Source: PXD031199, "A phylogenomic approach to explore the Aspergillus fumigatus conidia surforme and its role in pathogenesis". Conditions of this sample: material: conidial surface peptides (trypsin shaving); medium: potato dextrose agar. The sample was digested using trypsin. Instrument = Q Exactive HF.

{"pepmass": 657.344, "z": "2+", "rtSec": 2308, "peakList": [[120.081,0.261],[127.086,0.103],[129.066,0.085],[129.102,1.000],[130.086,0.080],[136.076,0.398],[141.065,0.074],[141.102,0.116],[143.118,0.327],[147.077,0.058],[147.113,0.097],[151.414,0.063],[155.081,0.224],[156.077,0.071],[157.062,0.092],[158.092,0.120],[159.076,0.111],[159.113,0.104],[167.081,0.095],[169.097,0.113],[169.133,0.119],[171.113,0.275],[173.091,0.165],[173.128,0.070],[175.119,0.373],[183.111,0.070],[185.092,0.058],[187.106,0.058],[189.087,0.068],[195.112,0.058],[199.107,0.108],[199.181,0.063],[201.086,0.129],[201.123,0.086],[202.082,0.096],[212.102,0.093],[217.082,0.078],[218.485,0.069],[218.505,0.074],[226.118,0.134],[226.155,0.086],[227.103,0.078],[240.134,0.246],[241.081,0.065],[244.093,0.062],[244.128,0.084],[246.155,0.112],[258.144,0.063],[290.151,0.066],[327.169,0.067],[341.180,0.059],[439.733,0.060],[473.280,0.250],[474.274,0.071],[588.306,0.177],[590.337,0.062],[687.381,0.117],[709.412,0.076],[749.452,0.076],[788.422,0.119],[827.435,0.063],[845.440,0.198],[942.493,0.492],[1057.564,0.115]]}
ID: GLSNPGTVDNIAR
Chance of being right: 0.99
PTMs: none | Molecular formula: C54H92N18O20 | Calculated monoisotopic mass: 1312.6735 Da | Cleavages seen: 10 of 12 | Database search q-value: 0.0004 | Residues the ladder does not order: G1-L2, N10-I11
Fragment assignments: 143.118 = a2, 158.092 = y1-NH3, 171.113 = b2, 175.119 = y1, 240.134 = b3-H2O, 246.155 = y2, 258.144 = b3, 473.280 = y4, 588.306 = y5, 687.381 = y6, 788.422 = y7, 827.435 = y8-H2O, 845.440 = y8, 942.493 = y9